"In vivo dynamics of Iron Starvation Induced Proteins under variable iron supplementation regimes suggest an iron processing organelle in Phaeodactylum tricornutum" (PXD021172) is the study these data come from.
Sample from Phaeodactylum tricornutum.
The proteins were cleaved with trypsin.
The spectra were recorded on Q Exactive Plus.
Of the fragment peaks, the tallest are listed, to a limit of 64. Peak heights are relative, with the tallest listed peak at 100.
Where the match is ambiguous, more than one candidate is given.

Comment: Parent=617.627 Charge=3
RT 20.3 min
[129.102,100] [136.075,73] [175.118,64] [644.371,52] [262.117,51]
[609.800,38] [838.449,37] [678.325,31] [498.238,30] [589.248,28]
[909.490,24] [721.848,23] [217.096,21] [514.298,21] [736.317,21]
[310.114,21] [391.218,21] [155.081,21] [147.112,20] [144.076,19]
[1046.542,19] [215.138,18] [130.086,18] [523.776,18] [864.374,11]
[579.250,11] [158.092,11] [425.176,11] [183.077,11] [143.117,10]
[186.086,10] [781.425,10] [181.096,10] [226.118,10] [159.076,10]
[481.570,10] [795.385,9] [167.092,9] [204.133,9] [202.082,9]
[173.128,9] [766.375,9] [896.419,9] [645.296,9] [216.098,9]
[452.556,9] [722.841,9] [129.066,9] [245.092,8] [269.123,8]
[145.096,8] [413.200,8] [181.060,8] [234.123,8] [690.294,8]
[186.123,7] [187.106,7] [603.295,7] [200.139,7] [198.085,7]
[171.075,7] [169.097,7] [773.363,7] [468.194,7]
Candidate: FNFSHGDHAGHGAVLER
Certainty: 99%
PTMs: none
Formula: C81H115N27O24
Explained intensity: 40%
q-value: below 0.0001
Observed mass: 1849.859 Da
Order not shown by the fragments: F1-N2, G12-E16
Peak annotations: [(158.092, "y1-17"), (175.118, "y1"), (234.123, "a2"), (245.092, "b2-17"), (262.117, "b2"), (310.114, "int. HGD"), (391.218, "y7^2"), (523.776, "y10^2"), (609.800, "y12^2"), (644.371, "y6"), (678.325, "y13^2"), (690.294, "b6"), (721.848, "y14^2"), (781.425, "y7"), (795.385, "y15^2"), (838.449, "y8"), (909.490, "y9"), (1046.542, "y10")]